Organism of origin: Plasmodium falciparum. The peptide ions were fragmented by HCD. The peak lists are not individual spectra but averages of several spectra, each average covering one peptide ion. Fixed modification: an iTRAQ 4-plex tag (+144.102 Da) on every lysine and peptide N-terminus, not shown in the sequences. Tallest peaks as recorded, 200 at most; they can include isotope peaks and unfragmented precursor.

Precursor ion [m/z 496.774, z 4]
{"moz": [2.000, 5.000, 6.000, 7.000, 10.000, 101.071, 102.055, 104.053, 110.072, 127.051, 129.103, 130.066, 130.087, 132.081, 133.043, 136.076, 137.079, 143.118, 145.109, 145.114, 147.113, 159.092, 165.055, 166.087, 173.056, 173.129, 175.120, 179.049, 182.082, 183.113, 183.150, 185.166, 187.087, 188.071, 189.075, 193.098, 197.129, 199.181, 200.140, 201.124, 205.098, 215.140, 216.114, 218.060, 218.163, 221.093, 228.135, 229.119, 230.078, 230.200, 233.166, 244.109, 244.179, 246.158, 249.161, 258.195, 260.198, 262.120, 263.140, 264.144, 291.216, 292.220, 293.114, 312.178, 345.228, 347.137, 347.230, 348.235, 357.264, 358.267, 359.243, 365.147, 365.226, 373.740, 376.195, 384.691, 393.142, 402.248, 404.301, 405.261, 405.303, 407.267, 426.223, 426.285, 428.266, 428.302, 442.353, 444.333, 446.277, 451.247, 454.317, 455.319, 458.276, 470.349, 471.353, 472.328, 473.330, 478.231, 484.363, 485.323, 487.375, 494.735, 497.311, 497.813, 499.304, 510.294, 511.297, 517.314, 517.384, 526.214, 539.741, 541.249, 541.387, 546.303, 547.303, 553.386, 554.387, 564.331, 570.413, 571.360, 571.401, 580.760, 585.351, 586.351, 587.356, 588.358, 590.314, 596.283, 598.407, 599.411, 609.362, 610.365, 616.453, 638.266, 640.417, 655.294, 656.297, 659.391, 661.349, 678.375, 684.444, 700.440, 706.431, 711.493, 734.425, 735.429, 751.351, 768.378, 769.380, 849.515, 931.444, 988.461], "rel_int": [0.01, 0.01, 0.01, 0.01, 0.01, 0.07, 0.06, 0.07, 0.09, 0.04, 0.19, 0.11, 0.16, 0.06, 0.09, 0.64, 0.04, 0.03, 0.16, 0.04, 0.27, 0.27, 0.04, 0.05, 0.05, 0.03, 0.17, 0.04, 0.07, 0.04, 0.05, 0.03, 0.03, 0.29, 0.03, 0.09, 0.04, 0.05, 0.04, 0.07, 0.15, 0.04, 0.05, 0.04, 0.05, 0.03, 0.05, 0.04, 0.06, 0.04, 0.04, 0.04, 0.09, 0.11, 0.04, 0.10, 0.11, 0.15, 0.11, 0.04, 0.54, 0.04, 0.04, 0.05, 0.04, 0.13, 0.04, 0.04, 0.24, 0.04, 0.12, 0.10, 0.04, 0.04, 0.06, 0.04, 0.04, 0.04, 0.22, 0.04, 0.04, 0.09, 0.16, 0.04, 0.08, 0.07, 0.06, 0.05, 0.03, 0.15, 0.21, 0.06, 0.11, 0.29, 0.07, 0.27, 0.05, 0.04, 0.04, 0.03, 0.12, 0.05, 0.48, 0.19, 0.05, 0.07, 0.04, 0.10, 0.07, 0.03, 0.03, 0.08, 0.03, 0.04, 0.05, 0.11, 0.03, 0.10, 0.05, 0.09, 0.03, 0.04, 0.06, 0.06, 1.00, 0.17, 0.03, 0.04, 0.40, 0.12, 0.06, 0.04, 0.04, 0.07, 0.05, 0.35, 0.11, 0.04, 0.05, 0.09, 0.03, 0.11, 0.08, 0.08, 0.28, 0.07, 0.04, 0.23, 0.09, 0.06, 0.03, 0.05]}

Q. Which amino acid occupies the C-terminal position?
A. R, arginine.

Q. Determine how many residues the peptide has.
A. 16 residues.

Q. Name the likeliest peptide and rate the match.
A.
* VLLQILGDGYINDNHR (confidence 0.99)

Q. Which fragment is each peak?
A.
  175.12 y1
  312.18 y2
  426.22 y3
  541.25 y4
  655.29 y5
  768.38 y6
  384.69 y6^2
  931.44 y7
  988.46 y8
  494.74 y8^2
  580.76 y10^2
  244.18 b1
  357.26 b2
  470.35 b3
  598.41 b4
  711.49 b5
  638.27 y5-NH3
  751.35 y6-NH3
  442.35 a3
  570.41 a4
  230.08 int GDG
  393.14 int GDGY
  101.07 imm Q
  110.07 imm H
  136.08 imm Y
  145.11 intact tag
  137.08 imm Y iso1
  358.27 b2 iso1
  471.35 b3 iso1
  599.41 b4 iso1
  656.30 y5 iso1
  769.38 y6 iso1